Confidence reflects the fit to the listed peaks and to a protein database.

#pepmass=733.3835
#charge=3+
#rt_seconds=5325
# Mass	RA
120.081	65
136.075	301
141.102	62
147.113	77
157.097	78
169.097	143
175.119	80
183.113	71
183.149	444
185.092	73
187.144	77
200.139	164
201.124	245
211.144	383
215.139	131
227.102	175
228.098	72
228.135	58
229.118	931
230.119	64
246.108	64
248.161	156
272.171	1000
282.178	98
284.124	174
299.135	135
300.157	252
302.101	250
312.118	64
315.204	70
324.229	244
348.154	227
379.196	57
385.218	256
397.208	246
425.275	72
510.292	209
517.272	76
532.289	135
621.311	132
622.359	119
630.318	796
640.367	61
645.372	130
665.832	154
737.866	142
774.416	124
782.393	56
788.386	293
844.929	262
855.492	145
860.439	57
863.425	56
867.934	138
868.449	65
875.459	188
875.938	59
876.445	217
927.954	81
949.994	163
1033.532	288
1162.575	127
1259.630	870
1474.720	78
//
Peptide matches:
1. IDAPILTGSAPEGTTELFHTK (high, 99%)
Chemical formula: C98H156N24O33; Precursor mass error: +0.9 ppm; Matched intensity: 69%; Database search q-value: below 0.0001
What each peak is: {"147.113": "y1", "248.161": "y2", "385.218": "y3", "532.289": "y4", "645.372": "y5", "774.416": "y6", "875.459": "y7", "1033.532": "y9", "517.272": "y9 2+", "1162.575": "y10", "1259.630": "y11", "630.318": "y11 2+", "665.832": "y12 2+", "1474.720": "y14", "737.866": "y14 2+", "788.386": "y15 2+", "844.929": "y16 2+", "949.994": "y18 2+", "229.118": "b2", "300.157": "b3", "397.208": "b4", "510.292": "b5", "621.311": "y11-H2O 2+", "379.196": "b4-H2O", "201.124": "a2", "141.102": "int(AP-CO)", "169.097": "int(AP)", "183.149": "int(PI-CO)", "187.144": "int(LT-CO)", "211.144": "int(PI)", "215.139": "int(LT)", "227.102": "int(PE)", "228.098": "int(TGS-H2O)", "246.108": "int(TGS)", "284.124": "int(DAP)", "324.229": "int(PIL)", "425.275": "int(PILT)", "120.081": "immonium F"}

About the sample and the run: Experimental condition: organism: Liquorilactobacillus hordei; strain: TMW 1.1822; material: whole culture cells; treatment: none (single culture); time: 10 hour; medium: water kefir medium. Proteolytic enzyme: trypsin. Instrument used: Q Exactive HF. Fragmentation used: HCD.